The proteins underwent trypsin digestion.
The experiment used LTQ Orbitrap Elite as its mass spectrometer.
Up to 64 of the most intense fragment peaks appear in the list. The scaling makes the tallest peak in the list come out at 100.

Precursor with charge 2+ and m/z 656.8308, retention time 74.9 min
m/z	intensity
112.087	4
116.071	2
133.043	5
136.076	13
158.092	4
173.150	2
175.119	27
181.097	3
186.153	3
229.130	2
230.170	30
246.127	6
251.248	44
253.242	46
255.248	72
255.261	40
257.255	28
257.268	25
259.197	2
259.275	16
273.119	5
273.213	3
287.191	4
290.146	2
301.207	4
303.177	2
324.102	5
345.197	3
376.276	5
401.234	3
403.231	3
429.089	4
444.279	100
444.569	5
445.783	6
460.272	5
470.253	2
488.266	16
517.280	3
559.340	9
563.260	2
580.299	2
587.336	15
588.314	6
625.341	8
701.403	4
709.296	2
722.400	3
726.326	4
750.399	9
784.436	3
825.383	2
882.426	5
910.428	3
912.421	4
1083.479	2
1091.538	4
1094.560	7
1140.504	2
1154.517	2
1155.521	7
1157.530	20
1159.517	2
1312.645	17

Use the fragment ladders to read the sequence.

Converting the precursor at m/z 656.8308 (2+) to neutral mass gives 1311.647 Da.

Starting from water plus a proton (19.018), the y series reads from the C-terminus:
y1 175.119: +156.101 = R
y2 290.146: +115.027 = D
y3 403.231: +113.085 = L/I
y4 563.260: +160.029 = C(+57.02)
y5 726.326: +163.066 = Y
y? 912.421: +186.095 = a gap consistent with W, or S + V
Between the last y ion and the whole peptide (MH+): 400.23 = a gap consistent with G + N, after taking off the terminal +229.16

The b-ion series, read from the N-terminus, with a start of 1.007 (one proton):
b1 287.191: +286.184 = G with the terminal +229.16
b2 401.234: +114.043 = N
b3 488.266: +87.032 = S
b4 587.336: +99.070 = V
b5 750.399: +163.063 = Y
b6 910.428: +160.029 = C(+57.02)
Subtracting water and the last b ion from MH+: 384.22 = residues not identified by this step

The assignment is [+229.1629]-GNSVYC[+57.0215]LDR, and calculation gives its mass as 1311.644 Da. The steps do not tell L from I, so the letters chosen there are not shown by the ladders.

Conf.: 99%
Peak annotations: 175.12 is y1 +R | 290.15 is y2 +D | 403.23 is y3 +L | 563.26 is y4 +C[+57.0215] | 726.33 is y5 +Y | 912.42 is y7 +SV | 287.19 is b1 +[+229.1629]-G | 401.23 is b2 +N | 488.27 is b3 +S | 587.34 is b4 +V | 750.40 is b5 +Y | 910.43 is b6 +C[+57.0215] | 158.09 is y1-NH3 | 273.12 is y2-NH3 | 709.30 is y5-NH3 | 470.25 is b3-H2O | 259.20 is a1 | 460.27 is a3 | 559.34 is a4 | 722.40 is a5 | 1312.65 is p | 112.09 is immonium R-NH3 | 133.04 is immonium C(cam) | 136.08 is immonium Y | 230.17 is intact tag